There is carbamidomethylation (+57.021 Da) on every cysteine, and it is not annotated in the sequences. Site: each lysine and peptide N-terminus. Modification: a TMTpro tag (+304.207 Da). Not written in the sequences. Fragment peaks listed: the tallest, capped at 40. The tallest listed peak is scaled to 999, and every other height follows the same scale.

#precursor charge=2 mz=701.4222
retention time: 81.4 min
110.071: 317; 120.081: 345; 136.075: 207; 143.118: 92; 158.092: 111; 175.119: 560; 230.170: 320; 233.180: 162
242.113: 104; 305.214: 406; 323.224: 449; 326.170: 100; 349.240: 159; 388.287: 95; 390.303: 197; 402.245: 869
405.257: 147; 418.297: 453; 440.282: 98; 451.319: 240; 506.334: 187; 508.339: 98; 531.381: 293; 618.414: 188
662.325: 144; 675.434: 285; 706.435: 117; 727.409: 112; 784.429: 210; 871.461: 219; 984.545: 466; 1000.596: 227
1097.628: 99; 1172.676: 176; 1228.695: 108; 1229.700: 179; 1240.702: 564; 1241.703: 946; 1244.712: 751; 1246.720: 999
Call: LLSGPLDQVR
Match confidence: 99%
Elemental formula: C56[13C]7H109N15[15N]2O18
Calculated mass: 1400.8312 Da
Precursor mass error: -1.0 ppm
Matched intensity: 41%
Bonds covered: 6 of 9
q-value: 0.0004
Protein match: Tyrosine-protein phosphatase non-receptor type 23 (PTPN23, Q9H3S7)
Position in protein: 528-537
Organism: Homo sapiens
Observed mass: 1400.830 Da
Stretches of unproven order: P5-D7, Q8-V9
Peaks accounted for:
y1-NH3+ 158.092
y1+ 175.119
internal SGP 242.113
whole tag 305.214
internal PLD 326.170
a1+ 390.303
y3+ 402.245
b1+ 418.297
b2+ 531.381
b3+ 618.414
b4+ 675.434
y6+ 727.409
y7+ 784.429
y8+ 871.461
y9+ 984.545
b7+ 1000.596

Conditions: The biological material was derived from Homo sapiens. Proteins were digested with trypsin. Instrument: Orbitrap Exploris 480, HCD.